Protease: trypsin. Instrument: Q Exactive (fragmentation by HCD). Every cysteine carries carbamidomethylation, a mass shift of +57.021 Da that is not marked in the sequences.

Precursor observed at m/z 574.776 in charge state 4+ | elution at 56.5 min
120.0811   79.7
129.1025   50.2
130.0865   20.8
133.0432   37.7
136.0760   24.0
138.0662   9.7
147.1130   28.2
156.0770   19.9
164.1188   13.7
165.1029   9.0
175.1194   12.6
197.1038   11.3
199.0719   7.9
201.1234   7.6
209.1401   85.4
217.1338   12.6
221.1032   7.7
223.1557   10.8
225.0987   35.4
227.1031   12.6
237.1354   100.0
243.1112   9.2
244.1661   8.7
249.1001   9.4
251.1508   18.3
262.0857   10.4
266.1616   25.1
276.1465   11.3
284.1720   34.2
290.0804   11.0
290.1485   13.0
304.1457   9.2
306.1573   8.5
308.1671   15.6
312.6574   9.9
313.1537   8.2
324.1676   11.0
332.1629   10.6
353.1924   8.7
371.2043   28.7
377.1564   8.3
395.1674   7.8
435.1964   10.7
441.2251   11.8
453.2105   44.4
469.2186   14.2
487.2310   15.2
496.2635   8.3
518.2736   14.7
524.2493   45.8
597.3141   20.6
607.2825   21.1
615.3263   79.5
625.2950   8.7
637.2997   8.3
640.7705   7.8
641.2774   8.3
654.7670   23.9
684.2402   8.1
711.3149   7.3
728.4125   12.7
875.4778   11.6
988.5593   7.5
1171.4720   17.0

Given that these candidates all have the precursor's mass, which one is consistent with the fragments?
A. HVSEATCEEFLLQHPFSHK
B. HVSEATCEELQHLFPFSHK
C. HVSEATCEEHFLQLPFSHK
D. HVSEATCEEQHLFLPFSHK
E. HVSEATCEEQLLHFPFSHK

Candidate D. Matched fragment ions of the b and y series: 12 for A, 14 for B, 13 for C, 18 for D and 13 for E.

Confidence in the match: 0.99
Ions assigned: {"147.1130": "y(1)", "284.1720": "y(2)", "371.2043": "y(3)", "518.2736": "y(4)", "615.3263": "y(5)", "308.1671": "y(5)²⁺", "728.4125": "y(6)", "875.4778": "y(7)", "988.5593": "y(8)", "237.1354": "b(2)", "324.1676": "b(3)", "453.2105": "b(4)", "524.2493": "b(5)", "625.2950": "b(6)", "313.1537": "b(6)²⁺", "1171.4720": "b(10)", "654.7670": "b(11)²⁺", "711.3149": "b(12)²⁺", "129.1025": "y(1)-H2O", "130.0865": "y(1)-NH3", "266.1616": "y(2)-H2O", "353.1924": "y(3)-H2O", "597.3141": "y(5)-H2O", "306.1573": "b(3)-H2O", "435.1964": "b(4)-H2O", "607.2825": "b(6)-H2O", "304.1457": "b(6)-H2O²⁺", "209.1401": "a(2)", "197.1038": "internal SH-CO", "223.1557": "internal HL-CO", "225.0987": "internal SH", "251.1508": "internal HL", "262.0857": "internal TC", "290.0804": "internal CE", "332.1629": "internal PFS", "377.1564": "internal EQH-H2O", "395.1674": "internal EQH", "469.2186": "internal PFSH", "120.0811": "imm F", "133.0432": "imm C(cam)"}